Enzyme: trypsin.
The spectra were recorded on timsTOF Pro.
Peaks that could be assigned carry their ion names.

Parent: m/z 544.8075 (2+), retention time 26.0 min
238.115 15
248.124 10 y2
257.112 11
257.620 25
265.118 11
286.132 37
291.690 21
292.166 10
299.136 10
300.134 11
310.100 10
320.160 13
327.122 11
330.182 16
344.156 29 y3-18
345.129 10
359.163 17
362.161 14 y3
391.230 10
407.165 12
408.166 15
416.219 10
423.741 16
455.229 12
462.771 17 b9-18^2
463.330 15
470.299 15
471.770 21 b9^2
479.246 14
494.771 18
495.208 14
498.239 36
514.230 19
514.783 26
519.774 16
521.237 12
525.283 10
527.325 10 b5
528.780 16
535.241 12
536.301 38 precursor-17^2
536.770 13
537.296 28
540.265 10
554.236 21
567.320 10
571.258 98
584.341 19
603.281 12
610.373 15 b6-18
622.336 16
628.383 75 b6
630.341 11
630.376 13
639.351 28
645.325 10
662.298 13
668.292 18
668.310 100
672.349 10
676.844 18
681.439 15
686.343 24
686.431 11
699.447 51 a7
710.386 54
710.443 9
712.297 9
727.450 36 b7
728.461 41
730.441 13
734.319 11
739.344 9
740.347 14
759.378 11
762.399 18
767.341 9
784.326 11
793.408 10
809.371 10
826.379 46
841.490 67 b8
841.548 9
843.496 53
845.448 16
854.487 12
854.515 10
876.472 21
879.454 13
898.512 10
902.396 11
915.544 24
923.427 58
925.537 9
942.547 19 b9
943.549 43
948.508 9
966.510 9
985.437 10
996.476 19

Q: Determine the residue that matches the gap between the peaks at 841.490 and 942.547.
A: Subtraction gives 101.057, which matches the residue mass of threonine (T) (101.048).

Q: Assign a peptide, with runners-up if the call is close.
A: RVTLGTVNTQ
Est. probability: 95%